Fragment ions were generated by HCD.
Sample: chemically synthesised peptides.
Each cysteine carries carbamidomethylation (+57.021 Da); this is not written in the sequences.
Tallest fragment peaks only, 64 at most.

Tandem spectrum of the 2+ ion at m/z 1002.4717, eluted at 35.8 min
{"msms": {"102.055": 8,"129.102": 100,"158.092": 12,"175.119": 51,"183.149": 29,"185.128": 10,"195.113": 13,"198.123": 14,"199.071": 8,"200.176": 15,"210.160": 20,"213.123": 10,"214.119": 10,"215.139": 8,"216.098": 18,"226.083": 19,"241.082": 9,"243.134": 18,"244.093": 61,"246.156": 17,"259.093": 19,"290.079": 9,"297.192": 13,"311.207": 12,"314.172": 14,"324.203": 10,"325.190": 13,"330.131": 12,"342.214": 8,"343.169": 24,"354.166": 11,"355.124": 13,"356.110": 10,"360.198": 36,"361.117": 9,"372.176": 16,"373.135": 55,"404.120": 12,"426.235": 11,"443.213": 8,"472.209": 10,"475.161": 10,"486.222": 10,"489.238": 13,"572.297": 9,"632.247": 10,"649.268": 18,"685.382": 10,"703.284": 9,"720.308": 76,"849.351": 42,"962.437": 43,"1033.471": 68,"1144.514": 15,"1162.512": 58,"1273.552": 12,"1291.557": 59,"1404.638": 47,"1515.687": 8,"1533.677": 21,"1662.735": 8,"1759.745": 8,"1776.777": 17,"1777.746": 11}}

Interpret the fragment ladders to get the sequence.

Precursor (2+) at m/z 1002.4717: neutral mass 2002.929 Da.

y series, read from the C-terminus, beginning at water plus a proton (19.018):
y1 175.119: +156.101 = R
y2 246.156: +71.037 = A
y3 360.198: +114.042 = N
y4 489.238: +129.040 = E
y5 649.268: +160.030 = C(+57.02)
y6 720.308: +71.040 = A
y7 849.351: +129.043 = E
y8 962.437: +113.086 = L/I
y9 1033.471: +71.034 = A
y10 1162.512: +129.041 = E
y11 1291.557: +129.045 = E
y12 1404.638: +113.081 = L/I
y13 1533.677: +129.039 = E
y14 1662.735: +129.058 = E
y15 1776.777: +114.042 = N
Gap from the last y ion to MH+: 227.16 = maybe K + V; order not shown

b-ion ladder, read starting at the N-terminus, from a single proton (1.007):
b? 342.214: +341.207 = residues not identified by this step
b? 1515.687: +1173.473 = residues not identified by this step

Together the steps give <gap 227.16>NEELEEALEACENAR, with each open stretch written as its mass. L is written for L/I.

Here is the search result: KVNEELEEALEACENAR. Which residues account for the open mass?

KV accounts for the 227.16 gap (calc. 227.163).
Total: 2002.927 Da calculated, 2002.929 Da from the precursor.

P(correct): 99%
Annotated peaks: {"immonium E": 102.06, "y1-NH3": 158.09, "y1": 175.12, "int. AL": 185.13, "a2": 200.18, "b2-H2O": 210.16, "int. VN": 214.12, "int. EL-CO": 215.14, "int. NE-CO": 216.10, "int. NE-H2O": 226.08, "int. EE-H2O": 241.08, "int. EL": 243.13, "int. NE": 244.09, "y2": 246.16, "int. EE": 259.09, "int. CE": 290.08, "int. EAL": 314.17, "b3-H2O": 324.20, "b3-NH3": 325.19, "int. EEA": 330.13, "b3": 342.21, "y3-NH3": 343.17, "int. EEL-H2O": 354.17, "int. NEE-H2O": 355.12, "y3": 360.20, "int. EAC": 361.12, "int. EEL": 372.18, "int. NEE": 373.14, "int. CEN": 404.12, "int. LEEA": 443.21, "y4-NH3": 472.21, "int. ACEN": 475.16, "int. NEEL": 486.22, "y4": 489.24, "y5-NH3": 632.25, "y5": 649.27, "y6-NH3": 703.28, "y6": 720.31, "y7": 849.35, "y8": 962.44, "y9": 1033.47, "y10-H2O": 1144.51, "y10": 1162.51, "y11-H2O": 1273.55, "y11": 1291.56, "y12": 1404.64, "b13": 1515.69, "y13": 1533.68, "y14": 1662.74, "y15-NH3": 1759.75, "y15": 1776.78}